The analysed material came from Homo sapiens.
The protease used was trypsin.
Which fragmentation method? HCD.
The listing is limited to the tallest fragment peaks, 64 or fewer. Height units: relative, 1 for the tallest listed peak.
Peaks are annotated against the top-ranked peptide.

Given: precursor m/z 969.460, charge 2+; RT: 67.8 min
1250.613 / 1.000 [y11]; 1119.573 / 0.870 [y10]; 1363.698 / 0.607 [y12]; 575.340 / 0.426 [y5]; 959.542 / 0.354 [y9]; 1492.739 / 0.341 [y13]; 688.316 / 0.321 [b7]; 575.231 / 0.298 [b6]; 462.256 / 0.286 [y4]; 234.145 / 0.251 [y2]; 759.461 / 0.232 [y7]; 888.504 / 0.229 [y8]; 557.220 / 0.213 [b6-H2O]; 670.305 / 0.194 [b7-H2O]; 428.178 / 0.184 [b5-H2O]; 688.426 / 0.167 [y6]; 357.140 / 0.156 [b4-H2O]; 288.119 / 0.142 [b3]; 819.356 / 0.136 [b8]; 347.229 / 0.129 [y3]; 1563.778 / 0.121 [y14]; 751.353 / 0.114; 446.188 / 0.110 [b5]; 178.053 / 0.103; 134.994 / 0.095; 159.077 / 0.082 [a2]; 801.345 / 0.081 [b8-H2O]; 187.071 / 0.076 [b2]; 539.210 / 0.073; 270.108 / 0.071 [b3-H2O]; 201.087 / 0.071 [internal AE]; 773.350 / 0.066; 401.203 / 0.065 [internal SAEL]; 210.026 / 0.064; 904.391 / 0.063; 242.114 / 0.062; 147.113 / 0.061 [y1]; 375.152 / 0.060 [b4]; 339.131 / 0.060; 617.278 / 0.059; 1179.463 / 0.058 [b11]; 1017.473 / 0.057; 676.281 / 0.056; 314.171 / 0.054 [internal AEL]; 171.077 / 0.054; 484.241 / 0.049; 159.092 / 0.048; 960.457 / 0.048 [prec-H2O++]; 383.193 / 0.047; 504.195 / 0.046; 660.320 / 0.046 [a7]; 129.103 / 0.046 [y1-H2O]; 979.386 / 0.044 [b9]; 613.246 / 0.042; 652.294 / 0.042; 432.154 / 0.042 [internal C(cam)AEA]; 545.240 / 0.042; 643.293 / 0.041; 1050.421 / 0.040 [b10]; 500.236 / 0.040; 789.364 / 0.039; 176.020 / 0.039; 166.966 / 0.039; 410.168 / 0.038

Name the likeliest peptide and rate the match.
ADTSAELMC(cam)AEAILDISK
How sure: 99%
Runners-up: n/a

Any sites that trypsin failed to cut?
Zero.

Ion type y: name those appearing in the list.
y1, y2, y3, y4, y5, y6, y7, y8, y9, y10, y11, y12, y13 and y14.

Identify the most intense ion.
The m/z 1250.613 peak is y11, meaning the last 11 residues (MCAEAILDISK), charge 1+.

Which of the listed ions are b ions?
b2, b3, b4, b5, b6, b7, b8, b9, b10 and b11.